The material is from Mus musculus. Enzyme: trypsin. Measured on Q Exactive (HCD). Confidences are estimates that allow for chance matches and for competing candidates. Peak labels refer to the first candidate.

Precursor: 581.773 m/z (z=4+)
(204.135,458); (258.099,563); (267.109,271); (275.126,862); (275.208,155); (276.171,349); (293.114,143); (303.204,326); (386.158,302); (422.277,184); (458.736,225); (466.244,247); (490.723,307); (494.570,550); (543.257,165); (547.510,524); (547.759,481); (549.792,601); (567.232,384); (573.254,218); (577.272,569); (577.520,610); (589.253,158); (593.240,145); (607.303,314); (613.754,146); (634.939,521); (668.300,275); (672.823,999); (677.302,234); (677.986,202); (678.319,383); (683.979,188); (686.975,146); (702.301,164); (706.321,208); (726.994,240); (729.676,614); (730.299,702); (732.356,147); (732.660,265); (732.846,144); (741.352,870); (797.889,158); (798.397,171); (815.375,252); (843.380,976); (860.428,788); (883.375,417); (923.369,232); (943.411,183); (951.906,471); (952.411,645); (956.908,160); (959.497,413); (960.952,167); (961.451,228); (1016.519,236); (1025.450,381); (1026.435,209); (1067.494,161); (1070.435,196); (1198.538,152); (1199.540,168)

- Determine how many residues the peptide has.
  The peptide is 18 residues long.

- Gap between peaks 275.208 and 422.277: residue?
  The gap amounts to 147.069; the matching residue is phenylalanine (F) at residue mass 147.068.

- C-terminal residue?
  Lysine, written K.

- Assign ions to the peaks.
    275.208 y2 +KK
  422.277 y3 +F
  549.792 y9^2
  607.303 y10^2 +D
  672.823 y11^2 +M
  741.352 y12^2 +H
  494.570 y12^3
  797.889 y13^2 +L
  960.952 y15^2 +YY
  729.676 y17^3 +HE
  547.510 y17^4
  275.126 b2 +HH
  567.232 b4 +EY
  730.299 b5 +Y
  843.380 b6 +L
  490.723 b7^2 +H
  613.754 b9^2 +MD
  951.906 b15^2
  634.939 b15^3
  732.846 y12-NH3^2
  386.158 b3-H2O
  702.301 a5
  577.272 p-H2O^4
  577.520 p-NH3^4
  267.109 int. HE
  276.171 int. FK
  293.114 int. EY
  593.240 int. HEYY
  547.759 y17^4 iso1
  798.397 y13^2 iso1
  952.411 b15^2 iso1
  961.451 y15^2 iso1

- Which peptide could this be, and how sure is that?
  1. HHEYYLHMDGRGNYEFKK [99%]